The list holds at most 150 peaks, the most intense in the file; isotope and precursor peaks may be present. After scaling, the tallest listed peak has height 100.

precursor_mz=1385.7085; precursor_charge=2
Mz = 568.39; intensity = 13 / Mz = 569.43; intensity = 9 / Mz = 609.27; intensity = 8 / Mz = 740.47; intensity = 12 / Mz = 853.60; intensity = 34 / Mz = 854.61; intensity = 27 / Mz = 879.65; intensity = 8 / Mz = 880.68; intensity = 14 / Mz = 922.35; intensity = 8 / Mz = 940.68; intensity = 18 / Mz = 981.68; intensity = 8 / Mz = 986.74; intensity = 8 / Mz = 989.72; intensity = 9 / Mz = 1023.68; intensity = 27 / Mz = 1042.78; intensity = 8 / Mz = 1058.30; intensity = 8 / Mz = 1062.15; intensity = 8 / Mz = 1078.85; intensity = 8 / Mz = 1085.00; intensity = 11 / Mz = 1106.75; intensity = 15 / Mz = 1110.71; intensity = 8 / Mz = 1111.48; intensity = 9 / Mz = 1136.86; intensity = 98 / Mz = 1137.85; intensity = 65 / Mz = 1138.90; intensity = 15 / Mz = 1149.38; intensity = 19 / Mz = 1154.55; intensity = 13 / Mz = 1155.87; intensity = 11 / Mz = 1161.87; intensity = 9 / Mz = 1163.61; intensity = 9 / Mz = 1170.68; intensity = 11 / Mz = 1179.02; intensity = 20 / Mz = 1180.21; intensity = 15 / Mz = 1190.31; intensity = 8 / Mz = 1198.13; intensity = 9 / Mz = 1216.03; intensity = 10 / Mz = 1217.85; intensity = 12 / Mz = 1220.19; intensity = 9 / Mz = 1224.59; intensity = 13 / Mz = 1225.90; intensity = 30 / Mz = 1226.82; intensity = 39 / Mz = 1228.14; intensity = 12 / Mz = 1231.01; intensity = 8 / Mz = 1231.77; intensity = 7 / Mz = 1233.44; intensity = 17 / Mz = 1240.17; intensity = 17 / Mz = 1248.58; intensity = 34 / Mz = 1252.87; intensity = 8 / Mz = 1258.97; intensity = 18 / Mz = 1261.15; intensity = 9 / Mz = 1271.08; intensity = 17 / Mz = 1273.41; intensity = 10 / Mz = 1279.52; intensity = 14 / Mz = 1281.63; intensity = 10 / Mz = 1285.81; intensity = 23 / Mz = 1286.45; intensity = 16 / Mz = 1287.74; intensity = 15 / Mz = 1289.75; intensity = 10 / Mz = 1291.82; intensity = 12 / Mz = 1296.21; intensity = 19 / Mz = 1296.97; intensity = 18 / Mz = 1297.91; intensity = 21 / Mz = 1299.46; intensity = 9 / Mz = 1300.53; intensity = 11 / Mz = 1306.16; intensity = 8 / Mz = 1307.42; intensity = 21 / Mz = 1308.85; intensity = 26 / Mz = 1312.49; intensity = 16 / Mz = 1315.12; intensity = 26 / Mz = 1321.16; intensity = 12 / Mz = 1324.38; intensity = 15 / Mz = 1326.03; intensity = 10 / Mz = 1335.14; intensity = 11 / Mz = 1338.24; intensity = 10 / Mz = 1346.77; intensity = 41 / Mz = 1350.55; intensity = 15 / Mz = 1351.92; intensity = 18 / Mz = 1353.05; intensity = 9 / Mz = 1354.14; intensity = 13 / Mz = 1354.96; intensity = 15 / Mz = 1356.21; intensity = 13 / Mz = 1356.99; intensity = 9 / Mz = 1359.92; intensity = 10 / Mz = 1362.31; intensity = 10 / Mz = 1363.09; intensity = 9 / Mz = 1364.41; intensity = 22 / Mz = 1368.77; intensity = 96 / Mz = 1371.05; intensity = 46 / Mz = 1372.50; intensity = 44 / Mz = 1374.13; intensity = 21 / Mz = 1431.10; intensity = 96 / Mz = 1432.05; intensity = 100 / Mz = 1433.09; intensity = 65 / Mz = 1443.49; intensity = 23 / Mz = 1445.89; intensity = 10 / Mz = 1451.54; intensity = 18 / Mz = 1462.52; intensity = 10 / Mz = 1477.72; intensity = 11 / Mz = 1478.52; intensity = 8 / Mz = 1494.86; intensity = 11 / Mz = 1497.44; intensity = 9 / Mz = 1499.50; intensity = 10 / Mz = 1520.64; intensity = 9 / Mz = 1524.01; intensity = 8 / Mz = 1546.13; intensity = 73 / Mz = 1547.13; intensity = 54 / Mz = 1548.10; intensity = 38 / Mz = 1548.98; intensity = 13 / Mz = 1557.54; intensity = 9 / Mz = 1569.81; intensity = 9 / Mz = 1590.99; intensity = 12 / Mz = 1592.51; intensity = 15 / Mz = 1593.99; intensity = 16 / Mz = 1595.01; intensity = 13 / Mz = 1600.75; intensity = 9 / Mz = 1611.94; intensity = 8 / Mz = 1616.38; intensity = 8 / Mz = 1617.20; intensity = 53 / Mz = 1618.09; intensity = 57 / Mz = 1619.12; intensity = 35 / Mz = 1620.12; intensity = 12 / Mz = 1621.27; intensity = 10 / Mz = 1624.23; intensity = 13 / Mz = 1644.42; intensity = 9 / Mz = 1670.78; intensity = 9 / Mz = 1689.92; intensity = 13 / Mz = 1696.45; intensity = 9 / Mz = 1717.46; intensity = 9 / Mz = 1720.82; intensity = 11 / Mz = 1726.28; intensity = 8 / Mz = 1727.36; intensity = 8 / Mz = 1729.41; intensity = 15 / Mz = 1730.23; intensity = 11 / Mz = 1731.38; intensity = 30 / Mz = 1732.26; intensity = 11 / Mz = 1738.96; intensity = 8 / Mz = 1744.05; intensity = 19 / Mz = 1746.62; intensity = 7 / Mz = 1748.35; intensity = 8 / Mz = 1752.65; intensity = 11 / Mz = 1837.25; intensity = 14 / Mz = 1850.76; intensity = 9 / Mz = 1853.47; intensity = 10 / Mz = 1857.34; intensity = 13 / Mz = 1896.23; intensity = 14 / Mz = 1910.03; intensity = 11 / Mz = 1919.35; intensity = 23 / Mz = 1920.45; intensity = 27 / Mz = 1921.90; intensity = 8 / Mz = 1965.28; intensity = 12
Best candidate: [Gln->pyro-Glu]-QLDDLGDISTLADPGVVAQLIEFTEK (0.90)
PTMs: cyclisation to pyroglutamate on the N-terminus; Formula: C123H196N28O44; Calculated monoisotopic mass: 2769.3960 Da; Share of listed intensity explained: 29%; Backbone bonds with an ion: 11 of 25; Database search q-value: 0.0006; Protein match: Acetyl-coenzyme A synthetase (SELMODRAFT_178197, D8SA41); Residues: 643-668; Organism: Selaginella moellendorffii; Observed mass: 2769.402 Da; Order taken from the database: Q1-L5, G6-D7, T10-L11, P14-G15, A18-Q19, L20-K26
Matched peaks: 1432.05 (y13 13C); 1136.86 (b11-H2O); 1431.10 (y13); 1546.13 (y14); 1137.85 (b11-H2O 13C); 1618.09 (y15 13C); 1547.13 (y14 13C); 1617.20 (y15); 853.60 (b8); 1225.90 (b12); 1023.68 (b10-H2O); 1258.97 (y11-H2O); 940.68 (b9); 1593.99 (b16); 1595.01 (b16 13C); 568.39 (b5); 740.47 (b7); 1494.86 (b15); 879.65 (y7); 1078.85 (y9)

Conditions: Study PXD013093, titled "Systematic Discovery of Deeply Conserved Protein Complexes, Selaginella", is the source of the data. The sample is from Selaginella moellendorffii. The sample: run type: fraction series; material: green tissue; extract: native protein extract, size exclusion chromatography; fraction: SEC fraction 20. Enzymatic digestion was performed using trypsin. Spectra from Orbitrap Fusion Lumos. Fragment m/z values are accurate only to about 0.5.